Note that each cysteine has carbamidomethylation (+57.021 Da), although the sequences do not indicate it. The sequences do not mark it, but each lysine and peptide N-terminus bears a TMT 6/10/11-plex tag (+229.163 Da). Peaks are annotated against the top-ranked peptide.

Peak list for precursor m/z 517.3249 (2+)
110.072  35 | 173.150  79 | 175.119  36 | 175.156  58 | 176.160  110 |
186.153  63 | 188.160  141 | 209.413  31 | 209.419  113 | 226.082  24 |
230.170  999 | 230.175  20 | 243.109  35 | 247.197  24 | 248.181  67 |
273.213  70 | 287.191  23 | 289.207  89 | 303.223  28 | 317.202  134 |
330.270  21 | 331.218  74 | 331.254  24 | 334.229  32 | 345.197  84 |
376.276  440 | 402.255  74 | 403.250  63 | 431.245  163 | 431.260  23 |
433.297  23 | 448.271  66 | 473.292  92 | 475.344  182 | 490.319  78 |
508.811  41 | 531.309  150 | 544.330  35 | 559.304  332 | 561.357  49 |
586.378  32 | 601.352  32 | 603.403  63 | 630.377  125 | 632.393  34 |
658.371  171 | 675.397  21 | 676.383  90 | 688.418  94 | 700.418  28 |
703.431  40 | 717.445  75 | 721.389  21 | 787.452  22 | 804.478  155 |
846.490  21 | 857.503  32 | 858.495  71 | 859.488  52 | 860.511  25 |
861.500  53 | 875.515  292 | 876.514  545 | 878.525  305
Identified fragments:
376.276 y1+ +K
433.297 y2+ +G
490.319 y3+ +G
561.357 y4+ +A
632.393 y5+ +A
703.431 y6+ +A
331.218 b1+ +T
402.255 b2+ +A
473.292 b3+ +A
544.330 b4+ +A
601.352 b5+ +G
658.371 b6+ +G
303.223 a1+
630.377 a6+
508.811 precursor-NH3++
230.170 tag ion
Proposed peptide: TAAAGGK
Estimated confidence: near certain, 99%
Molecular formula: C39[13C]8H82N10[15N]2O13
Theoretical neutral mass: 1032.6333 Da
Mass error: +1.8 ppm
Bonds covered: 6 of 6
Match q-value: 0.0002
From protein: Histone H1.10 (H1-10, Q92522)
Protein positions: 189-195
Neutral mass: 1032.635 Da

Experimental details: The biological source of the sample is Homo sapiens. The sample: run type: fraction series; material: cells; fraction: 4. The protein sample was treated with trypsin for digestion. The spectra come from Q Exactive HF, and fragmentation was by HCD.